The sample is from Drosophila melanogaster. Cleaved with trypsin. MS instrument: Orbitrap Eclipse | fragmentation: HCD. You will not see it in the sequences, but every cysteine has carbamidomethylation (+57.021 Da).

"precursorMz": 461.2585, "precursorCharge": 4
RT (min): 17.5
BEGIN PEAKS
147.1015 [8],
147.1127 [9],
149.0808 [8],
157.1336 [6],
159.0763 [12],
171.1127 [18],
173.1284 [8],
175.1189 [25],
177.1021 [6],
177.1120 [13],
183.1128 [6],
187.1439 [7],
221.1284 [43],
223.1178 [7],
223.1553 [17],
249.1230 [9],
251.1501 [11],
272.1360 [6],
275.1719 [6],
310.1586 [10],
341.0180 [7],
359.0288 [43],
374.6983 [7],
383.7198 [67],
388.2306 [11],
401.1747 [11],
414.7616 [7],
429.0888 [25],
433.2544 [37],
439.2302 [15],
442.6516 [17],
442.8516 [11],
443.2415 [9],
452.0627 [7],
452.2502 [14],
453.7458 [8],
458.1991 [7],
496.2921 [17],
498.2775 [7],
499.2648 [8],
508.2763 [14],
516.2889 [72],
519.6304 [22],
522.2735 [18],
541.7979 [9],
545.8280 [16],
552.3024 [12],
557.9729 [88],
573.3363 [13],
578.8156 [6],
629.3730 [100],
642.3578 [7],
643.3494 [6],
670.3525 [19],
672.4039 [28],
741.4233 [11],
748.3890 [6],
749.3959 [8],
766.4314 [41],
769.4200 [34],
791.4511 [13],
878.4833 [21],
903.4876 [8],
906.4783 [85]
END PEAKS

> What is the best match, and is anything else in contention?
  GLDADRLVVHHIQVNR: 0.99

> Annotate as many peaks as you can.
171.1127 [b2] | 175.1189 [y1] | 272.1360 [y2-NH3] | 383.7198 [y6^2+] | 388.2306 [y3] | 452.2502 [y7^2+] | 458.1991 [internal DADR] | 498.2775 [y4-H2O] | 499.2648 [y4-NH3] | 516.2889 [y4] | 519.6304 [y13^3+] | 557.9729 [y14^3+] | 629.3730 [y5] | 766.4314 [y6] | 903.4876 [y7]

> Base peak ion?
The annotation at m/z 629.3730 is y5, which stands for the last 5 residues (IQVNR), charge 1+.